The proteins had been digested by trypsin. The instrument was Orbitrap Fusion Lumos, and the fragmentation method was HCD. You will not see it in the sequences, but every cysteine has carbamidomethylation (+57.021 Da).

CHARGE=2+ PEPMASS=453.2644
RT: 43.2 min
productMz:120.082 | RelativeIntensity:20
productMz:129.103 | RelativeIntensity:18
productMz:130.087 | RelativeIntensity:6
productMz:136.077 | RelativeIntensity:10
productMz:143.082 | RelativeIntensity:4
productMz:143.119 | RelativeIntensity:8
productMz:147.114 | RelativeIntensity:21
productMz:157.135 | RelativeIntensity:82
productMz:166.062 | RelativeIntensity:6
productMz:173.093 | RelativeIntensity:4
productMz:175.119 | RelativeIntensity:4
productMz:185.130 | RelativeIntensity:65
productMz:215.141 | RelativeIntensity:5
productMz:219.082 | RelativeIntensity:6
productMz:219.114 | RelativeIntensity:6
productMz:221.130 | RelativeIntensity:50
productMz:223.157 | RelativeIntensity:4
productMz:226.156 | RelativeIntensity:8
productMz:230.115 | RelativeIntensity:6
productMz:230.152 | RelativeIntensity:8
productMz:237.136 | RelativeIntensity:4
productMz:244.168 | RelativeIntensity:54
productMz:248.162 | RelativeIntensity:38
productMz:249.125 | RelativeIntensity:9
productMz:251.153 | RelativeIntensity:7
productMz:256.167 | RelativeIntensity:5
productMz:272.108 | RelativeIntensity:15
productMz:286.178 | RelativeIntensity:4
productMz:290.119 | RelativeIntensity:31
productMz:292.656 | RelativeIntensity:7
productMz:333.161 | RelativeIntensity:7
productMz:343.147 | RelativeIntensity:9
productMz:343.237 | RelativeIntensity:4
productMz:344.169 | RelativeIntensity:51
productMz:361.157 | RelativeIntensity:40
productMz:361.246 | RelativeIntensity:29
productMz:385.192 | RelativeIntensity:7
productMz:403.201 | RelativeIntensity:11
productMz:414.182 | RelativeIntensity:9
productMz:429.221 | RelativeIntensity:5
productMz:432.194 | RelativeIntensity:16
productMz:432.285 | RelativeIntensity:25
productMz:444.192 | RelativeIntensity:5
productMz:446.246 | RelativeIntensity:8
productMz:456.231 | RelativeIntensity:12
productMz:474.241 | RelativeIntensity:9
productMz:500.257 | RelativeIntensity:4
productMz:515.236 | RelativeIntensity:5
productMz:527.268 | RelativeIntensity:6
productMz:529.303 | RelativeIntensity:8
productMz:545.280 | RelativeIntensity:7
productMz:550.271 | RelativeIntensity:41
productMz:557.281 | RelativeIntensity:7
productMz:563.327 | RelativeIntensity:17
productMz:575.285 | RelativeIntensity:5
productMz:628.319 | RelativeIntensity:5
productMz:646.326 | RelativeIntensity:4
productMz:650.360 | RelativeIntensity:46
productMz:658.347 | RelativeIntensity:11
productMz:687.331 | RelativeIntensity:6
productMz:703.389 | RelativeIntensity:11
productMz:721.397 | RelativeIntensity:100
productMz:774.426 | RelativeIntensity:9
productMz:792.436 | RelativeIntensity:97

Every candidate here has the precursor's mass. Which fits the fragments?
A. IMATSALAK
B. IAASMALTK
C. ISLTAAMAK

Best fit: B
Matching the b and y ions to the spectrum gives 3 for A, 12 for B and 2 for C.

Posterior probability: 0.99
Labelled peaks: [(129.103, "y(1)-H2O"), (130.087, "y(1)-NH3"), (143.082, "int AA"), (147.114, "y(1)"), (157.135, "a(2)"), (185.130, "b(2)"), (215.141, "int LT"), (219.082, "int SM"), (230.115, "int AAS"), (230.152, "y(2)-H2O"), (248.162, "y(2)"), (256.167, "b(3)"), (272.108, "int ASM-H2O"), (286.178, "int ALT"), (290.119, "int ASM"), (343.237, "y(3)-H2O"), (361.157, "int AASM"), (361.246, "y(3)"), (403.201, "int SMAL"), (432.285, "y(4)"), (446.246, "a(5)"), (456.231, "b(5)-H2O"), (474.241, "b(5)"), (527.268, "b(6)-H2O"), (545.280, "b(6)"), (563.327, "y(5)"), (650.360, "y(6)"), (703.389, "y(7)-H2O"), (721.397, "y(7)"), (774.426, "y(8)-H2O"), (792.436, "y(8)")]